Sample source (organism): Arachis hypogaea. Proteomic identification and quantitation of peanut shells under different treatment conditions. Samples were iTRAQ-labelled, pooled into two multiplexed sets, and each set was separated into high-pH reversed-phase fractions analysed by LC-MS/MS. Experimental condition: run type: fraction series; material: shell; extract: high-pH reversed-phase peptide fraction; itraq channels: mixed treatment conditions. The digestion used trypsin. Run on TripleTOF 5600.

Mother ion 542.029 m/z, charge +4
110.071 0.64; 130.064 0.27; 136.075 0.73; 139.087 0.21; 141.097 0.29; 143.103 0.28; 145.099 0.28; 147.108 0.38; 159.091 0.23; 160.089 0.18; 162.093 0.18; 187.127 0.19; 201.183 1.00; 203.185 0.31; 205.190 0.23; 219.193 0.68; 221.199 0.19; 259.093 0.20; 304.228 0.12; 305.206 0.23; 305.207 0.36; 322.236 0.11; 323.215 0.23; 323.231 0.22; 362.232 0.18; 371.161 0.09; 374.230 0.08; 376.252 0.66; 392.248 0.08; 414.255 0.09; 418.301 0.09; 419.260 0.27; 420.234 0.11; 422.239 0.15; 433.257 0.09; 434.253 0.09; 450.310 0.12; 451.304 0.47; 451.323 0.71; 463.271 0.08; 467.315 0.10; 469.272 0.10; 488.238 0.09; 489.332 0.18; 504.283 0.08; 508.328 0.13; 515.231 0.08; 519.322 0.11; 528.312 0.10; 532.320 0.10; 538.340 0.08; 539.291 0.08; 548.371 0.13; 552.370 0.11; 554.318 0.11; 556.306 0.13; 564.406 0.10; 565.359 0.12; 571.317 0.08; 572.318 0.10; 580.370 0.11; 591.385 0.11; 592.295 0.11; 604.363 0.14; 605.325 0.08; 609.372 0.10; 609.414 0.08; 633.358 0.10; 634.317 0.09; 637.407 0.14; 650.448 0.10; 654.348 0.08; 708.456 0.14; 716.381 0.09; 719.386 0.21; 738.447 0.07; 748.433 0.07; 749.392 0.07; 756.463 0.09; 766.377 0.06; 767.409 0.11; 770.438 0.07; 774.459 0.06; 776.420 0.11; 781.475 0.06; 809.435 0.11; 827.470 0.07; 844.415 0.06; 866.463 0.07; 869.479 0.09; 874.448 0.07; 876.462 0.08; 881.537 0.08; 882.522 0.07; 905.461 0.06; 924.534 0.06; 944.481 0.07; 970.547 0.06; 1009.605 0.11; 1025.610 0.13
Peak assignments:
mz,ion
451.32,y1
552.37,y2
756.46,y4
376.25,b1
489.33,b2
604.36,b3
719.39,b4
776.42,b5
905.46,b6
591.39,y3-H2O
738.45,y4-H2O
944.48,b7-H2O
Peptide call: [iTRAQ8plex]-ALN[Deamidated]DGEGDNAFFGTK[iTRAQ8plex], strong, 90%
Modifications: an iTRAQ 8-plex tag on the N-terminus, deamidation on N3 and an iTRAQ 8-plex tag on K15
Calculated monoisotopic mass: 2164.0898 Da
Share of listed intensity explained: 15%
Bond coverage: 9 of 14
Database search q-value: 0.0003
Observed mass: 2164.087 Da
Order taken from the database: G7-F11, F12-G13